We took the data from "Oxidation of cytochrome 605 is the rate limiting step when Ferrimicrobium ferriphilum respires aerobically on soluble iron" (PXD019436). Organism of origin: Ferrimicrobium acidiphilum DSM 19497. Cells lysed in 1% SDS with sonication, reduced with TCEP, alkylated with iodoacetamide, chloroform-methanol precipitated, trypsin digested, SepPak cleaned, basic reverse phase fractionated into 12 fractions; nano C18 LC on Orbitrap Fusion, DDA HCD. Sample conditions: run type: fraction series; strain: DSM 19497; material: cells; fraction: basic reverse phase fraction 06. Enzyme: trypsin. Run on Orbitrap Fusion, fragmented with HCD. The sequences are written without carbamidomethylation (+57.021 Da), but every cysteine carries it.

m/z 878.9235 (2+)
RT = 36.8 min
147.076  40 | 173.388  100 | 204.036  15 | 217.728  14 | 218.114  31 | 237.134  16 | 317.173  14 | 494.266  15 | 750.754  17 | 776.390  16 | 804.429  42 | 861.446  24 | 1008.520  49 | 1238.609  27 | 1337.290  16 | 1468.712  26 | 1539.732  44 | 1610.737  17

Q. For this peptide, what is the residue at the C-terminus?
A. Glutamine, Q.

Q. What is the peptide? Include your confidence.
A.
- VHIDPLEGFTETEAAQ | near certain

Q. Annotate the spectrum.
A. y1 at 147.076, y2 at 218.114, b2 at 237.134, b7 at 804.429, b8 at 861.446, b9 at 1008.520, b11 at 1238.609, b13 at 1468.712, b14 at 1539.732

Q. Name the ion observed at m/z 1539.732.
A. At m/z 1539.732 the ion is b14, which denotes the first 14 residues (VHIDPLEGFTETEA), charge 1+.

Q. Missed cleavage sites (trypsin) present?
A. None present.

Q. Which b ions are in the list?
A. b2, b7, b8, b9, b11, b13 and b14.

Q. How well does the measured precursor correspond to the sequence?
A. m/z calculated: 878.9230. Resulting error: +0.5 ppm.